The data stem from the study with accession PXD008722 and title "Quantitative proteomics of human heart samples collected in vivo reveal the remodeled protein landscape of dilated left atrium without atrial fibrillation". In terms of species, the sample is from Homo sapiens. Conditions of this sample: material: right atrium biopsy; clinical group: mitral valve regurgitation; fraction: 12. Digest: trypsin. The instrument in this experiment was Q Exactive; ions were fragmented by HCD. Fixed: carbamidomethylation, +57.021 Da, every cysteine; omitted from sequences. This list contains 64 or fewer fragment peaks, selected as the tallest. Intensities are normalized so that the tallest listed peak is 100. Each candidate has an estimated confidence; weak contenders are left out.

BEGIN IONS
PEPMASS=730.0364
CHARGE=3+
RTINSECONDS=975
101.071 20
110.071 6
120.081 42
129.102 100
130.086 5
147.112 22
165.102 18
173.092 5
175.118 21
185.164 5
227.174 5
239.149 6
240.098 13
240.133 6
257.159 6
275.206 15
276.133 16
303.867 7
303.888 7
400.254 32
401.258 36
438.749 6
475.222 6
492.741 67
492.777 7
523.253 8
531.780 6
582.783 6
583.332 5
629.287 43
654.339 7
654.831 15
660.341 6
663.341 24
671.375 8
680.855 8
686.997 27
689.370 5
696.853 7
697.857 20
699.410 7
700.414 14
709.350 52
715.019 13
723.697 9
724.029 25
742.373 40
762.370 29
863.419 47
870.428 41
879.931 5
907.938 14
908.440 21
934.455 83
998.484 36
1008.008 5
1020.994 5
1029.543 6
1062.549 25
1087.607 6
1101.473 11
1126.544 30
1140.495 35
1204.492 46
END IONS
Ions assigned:
mz,ion
175.118,y1
762.370,y7
863.419,y8
934.455,y9
1062.549,y10
531.780,y10^2
629.287,b5
742.373,b6
870.428,b7
998.484,b8
1126.544,b9
663.341,b11^2
239.149,b2-17
120.081,b2-17^2
654.339,b11-18^2
654.831,b11-17^2
724.029,prec-18^3
173.092,internal AT
257.159,internal QK
101.071,immonium Q
Sequence: RVEEDIQQQKATGSEVSQR [almost certain]
Modified residues: none
Matched intensity: 43%
Bonds covered: 9 of 18
Protein match: Desmoplakin (DSP, P15924)
Residues: 1425-1443
Precursor neutral mass: 2187.087 Da
Residues whose order the peaks leave open: R1-D5, G13-Q18